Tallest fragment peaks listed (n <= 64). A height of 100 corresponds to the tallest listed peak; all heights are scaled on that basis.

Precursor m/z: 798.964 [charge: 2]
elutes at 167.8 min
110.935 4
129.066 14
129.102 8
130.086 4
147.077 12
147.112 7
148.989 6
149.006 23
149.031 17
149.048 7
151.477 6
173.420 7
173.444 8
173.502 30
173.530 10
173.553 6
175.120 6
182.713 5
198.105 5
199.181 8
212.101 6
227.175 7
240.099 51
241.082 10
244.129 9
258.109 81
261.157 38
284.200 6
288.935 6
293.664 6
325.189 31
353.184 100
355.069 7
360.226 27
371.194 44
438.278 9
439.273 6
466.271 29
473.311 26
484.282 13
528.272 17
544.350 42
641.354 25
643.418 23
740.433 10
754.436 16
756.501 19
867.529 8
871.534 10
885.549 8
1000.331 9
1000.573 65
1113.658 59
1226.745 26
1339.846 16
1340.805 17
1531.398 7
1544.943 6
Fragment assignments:
| m/z | ion |
|---|---|
| 147.112 | y1 |
| 261.157 | y2 |
| 360.226 | y3 |
| 473.311 | y4 |
| 544.350 | y5 |
| 643.418 | y6 |
| 756.501 | y7 |
| 885.549 | y8 |
| 1000.573 | y9 |
| 1113.658 | y10 |
| 1226.745 | y11 |
| 258.109 | b2 |
| 371.194 | b3 |
| 484.282 | b4 |
| 129.102 | y1-H2O |
| 130.086 | y1-NH3 |
| 244.129 | y2-NH3 |
| 867.529 | y8-H2O |
| 240.099 | b2-H2O |
| 241.082 | b2-NH3 |
| 353.184 | b3-H2O |
| 466.271 | b4-H2O |
| 199.181 | internal LL-CO |
| 227.175 | internal LL |
| 284.200 | internal LVA |
Plausible peptides:
- EQLLLDELVALVNK	99%
Mods: none; Elemental formula: C72H125N17O23; Share of listed intensity explained: 66%; Source protein: EH domain-binding protein 1 (EHBP1, Q8NDI1); Residues: 1175-1188; Species: Homo sapiens; Observed mass: 1595.913 Da

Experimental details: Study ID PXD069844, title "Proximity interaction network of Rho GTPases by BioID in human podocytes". The sample was taken from Homo sapiens. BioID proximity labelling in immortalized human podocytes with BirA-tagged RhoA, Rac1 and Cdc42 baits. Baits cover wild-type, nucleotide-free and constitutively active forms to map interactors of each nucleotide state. Sample conditions: material: immortalized podocytes, streptavidin pulldown; treatment: BioID bait Rac1; genotype: wild type. The peptides come from proteins digested with trypsin. The mass spectrometer was Orbitrap Fusion.